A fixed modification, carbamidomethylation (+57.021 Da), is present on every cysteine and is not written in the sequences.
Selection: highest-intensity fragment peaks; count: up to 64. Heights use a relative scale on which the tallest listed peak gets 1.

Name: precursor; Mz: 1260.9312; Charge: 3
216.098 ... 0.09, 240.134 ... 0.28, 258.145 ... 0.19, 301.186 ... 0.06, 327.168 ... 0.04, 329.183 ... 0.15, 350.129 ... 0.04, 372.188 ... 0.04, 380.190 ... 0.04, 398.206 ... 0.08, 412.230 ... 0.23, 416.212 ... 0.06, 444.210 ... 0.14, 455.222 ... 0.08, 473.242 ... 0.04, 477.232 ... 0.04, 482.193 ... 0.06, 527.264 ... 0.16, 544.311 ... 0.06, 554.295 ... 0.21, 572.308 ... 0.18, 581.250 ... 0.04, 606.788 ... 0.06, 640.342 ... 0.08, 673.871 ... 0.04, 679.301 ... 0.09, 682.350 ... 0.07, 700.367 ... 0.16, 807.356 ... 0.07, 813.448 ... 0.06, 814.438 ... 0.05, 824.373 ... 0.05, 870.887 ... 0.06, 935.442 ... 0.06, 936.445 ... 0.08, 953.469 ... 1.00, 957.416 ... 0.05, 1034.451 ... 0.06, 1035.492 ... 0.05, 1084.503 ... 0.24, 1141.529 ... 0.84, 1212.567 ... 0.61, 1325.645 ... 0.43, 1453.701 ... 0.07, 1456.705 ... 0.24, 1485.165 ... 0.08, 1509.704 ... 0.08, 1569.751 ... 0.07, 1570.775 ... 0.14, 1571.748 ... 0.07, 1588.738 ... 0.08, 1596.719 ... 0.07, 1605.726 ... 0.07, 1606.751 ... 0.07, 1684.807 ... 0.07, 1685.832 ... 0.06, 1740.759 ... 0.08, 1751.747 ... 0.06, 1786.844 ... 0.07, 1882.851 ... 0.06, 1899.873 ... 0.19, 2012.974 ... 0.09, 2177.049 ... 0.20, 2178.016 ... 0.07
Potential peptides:
- GSLASGVQIDNSETM(+15.99)VYINTDLMLAGMPSELDHQK [0.99]
PTMs: oxidation on M15
Molecular formula: C159H258N42O58S3
Theoretical neutral mass: 3779.7692 Da
Precursor error: +0.7 ppm
Bond coverage: 21 of 34
Measured neutral mass: 3779.772 Da
Order taken from the database: G1-L3, D10-V16, N19-T20, P28-E30, H33-K35
Annotated peaks: 216.098 [int(NT)], 240.134 [b3-H2O], 258.145 [b3], 301.186 [a4], 329.183 [b4], 372.188 [int(SGVQ)], 398.206 [b5-H2O], 412.230 [y3], 416.212 [b5], 444.210 [int(INTD)], 455.222 [b6-H2O], 473.242 [b6], 477.232 [y8 2+], 527.264 [y4], 544.311 [a7], 554.295 [b7-H2O], 572.308 [b7], 606.788 [y11 2+], 640.342 [y5], 679.301 [int(PSELDH)], 682.350 [b8-H2O], 700.367 [b8], 813.448 [b9], 935.442 [y8-H2O], 936.445 [y8-NH3], 953.469 [y8], 1084.503 [y9], 1141.529 [y10], 1212.567 [y11], 1325.645 [y12], 1456.705 [y13], 1569.751 [y14], 1588.738 [b16-NH3], 1596.719 [y28-NH3 2+], 1605.726 [b16], 1684.807 [y15], 1751.747 [b17-NH3], 1882.851 [y17-NH3], 1899.873 [y17], 2012.974 [y18]

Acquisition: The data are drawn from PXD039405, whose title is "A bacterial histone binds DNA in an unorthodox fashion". Sample conditions: organism: Bdellovibrio bacteriovorus; material: cells; extract: whole cell extract; method: Q Exactive, HCD, 120 min gradient. Cleavage enzyme: trypsin. Which fragmentation method? HCD.